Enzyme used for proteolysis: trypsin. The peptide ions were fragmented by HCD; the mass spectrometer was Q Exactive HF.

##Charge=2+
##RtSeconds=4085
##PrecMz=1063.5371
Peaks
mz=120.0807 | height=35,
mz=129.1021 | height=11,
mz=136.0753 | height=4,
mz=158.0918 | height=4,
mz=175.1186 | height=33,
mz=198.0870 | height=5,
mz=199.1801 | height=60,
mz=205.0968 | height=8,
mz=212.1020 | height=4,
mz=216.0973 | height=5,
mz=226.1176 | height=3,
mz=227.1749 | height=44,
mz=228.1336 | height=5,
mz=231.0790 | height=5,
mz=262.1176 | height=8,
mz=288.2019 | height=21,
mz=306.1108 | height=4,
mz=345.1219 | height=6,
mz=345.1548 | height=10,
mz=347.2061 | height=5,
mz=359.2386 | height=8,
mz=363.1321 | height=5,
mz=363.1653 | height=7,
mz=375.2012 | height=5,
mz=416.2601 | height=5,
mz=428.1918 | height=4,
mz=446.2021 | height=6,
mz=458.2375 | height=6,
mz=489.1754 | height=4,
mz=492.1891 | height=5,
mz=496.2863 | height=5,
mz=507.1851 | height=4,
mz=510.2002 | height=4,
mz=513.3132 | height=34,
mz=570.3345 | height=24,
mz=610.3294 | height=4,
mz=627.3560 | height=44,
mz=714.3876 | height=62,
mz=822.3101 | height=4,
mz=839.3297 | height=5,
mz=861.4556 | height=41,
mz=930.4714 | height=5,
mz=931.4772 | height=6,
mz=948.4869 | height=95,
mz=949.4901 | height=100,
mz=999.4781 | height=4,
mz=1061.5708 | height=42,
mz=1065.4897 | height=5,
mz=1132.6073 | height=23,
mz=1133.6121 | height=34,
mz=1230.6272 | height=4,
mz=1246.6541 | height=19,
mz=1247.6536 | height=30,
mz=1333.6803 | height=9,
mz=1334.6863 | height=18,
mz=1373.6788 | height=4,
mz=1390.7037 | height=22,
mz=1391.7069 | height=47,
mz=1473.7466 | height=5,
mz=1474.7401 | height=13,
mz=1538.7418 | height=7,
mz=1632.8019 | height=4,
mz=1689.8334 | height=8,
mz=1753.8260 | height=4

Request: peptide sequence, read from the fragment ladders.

The precursor ion (m/z 1063.5371, charge 2+) has a neutral mass of 2125.060 Da.

In the y series, reading runs from the C-terminus and begins at water plus a proton (19.018):
y1 175.1186: +156.1008 = R
y2 288.2019: +113.0833 = L/I
y3 359.2386: +71.0367 = A
y4 416.2601: +57.0215 = G
y5 513.3132: +97.0531 = P
y6 570.3345: +57.0213 = G
y7 627.3560: +57.0215 = G
y8 714.3876: +87.0316 = S
y9 861.4556: +147.0680 = F
y10 948.4869: +87.0313 = S
y11 1061.5708: +113.0839 = L/I
y12 1132.6073: +71.0365 = A
y13 1246.6541: +114.0468 = N
y14 1333.6803: +87.0262 = S
y15 1390.7037: +57.0234 = G
End of the y ladder to MH+: 735.36 = an unread stretch

So far the sequence reads {735.36}GSNALSFSGGPGALR, with masses in place of the unread parts. I and L are not distinguished.

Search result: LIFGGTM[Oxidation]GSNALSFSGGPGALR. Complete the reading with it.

735.36 Da is LIFGGTM[Oxidation], whose residues add up to 735.363.
The peptide's calculated mass is 2125.063 Da.

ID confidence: 99%
Ion assignments: y1 at 175.1186, y2 at 288.2019, y3 at 359.2386, y4 at 416.2601, y5 at 513.3132, y6 at 570.3345, y7 at 627.3560, y8 at 714.3876, y9 at 861.4556, y10 at 948.4869, y11 at 1061.5708, y12 at 1132.6073, y13 at 1246.6541, y14 at 1333.6803, y15 at 1390.7037, b2 at 227.1749, y1-NH3 at 158.0918, y5-NH3 at 496.2863, y7-NH3 at 610.3294, y10-H2O at 930.4714, y15-NH3 at 1373.6788, y16-CH4SO at 1473.7466, a2 at 199.1801, int(GGT-H2O) at 198.0870, int(FG) at 205.0968, int(GGP) at 212.1020, int(GGT) at 216.0973, int(PGA) at 226.1176, int(FGG) at 262.1176, int(GTM[Oxidation]) at 306.1108, int(GGTM[Oxidation]) at 363.1321, int(FGGT) at 363.1653, int(IFGG) at 375.2012, immonium F at 120.0807, y10 isotope at 949.4901